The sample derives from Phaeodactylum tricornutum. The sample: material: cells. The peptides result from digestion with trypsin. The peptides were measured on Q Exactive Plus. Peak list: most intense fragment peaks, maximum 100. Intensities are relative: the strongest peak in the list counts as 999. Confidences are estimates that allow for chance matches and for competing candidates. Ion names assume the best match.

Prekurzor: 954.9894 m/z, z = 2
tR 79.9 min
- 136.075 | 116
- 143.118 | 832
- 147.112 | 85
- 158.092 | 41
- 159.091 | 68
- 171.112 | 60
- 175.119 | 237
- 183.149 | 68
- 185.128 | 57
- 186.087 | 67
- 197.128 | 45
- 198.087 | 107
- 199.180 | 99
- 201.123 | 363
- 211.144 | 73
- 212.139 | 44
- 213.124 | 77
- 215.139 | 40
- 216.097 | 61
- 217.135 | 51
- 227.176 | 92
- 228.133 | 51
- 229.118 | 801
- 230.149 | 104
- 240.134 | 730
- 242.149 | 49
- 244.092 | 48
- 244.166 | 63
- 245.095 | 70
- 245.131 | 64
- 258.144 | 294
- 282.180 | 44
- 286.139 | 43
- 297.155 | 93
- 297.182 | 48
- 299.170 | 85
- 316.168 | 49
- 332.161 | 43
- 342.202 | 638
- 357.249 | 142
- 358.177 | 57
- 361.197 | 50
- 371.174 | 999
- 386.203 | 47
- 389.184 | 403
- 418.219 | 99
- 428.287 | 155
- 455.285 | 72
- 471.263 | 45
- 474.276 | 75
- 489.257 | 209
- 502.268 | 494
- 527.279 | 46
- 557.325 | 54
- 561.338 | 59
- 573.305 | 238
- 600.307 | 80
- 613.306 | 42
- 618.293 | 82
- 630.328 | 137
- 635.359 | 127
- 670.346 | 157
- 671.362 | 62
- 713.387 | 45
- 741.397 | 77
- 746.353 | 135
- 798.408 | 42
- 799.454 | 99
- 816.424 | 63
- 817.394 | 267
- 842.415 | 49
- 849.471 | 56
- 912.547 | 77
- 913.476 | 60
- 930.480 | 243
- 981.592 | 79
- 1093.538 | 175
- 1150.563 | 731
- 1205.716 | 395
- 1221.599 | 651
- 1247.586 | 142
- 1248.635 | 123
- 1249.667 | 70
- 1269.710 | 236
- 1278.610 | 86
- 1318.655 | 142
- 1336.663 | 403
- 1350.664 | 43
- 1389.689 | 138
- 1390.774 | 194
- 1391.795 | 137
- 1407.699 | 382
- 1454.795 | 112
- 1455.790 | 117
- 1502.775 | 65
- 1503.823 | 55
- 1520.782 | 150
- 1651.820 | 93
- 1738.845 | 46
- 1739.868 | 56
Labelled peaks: 136.075 imm Y | 143.118 a1 | 158.092 y1-17 | 159.091 imm W | 171.112 b1 | 175.119 y1 | 228.133 internal-VAG | 230.149 a2 | 240.134 b2-18 | 242.149 internal-AVA | 258.144 b2 | 299.170 internal-AVAG | 332.161 internal-M(ox)LA | 361.197 y2 | 418.219 y3 | 489.257 y4 | 618.293 y5 | 741.397 b7-18 | 746.353 y6 | 798.408 b8-18 | 816.424 b8 | 817.394 y7 | 930.480 y8 | 1093.538 y9 | 1150.563 y10 | 1221.599 y11 | 1651.820 y15 | 1738.845 y16
Ranked matches:
1. (cam)-ISM(ox)LAVAGYLAQEAGWR (confidence 85%)
Bond coverage: 13 of 16; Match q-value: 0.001; Protein match: Fucoxanthin-chlorophyll a-c binding protein B, chloroplastic (FCPB, Q08585); Residues: 73-89; Order not shown by the fragments: M3-V6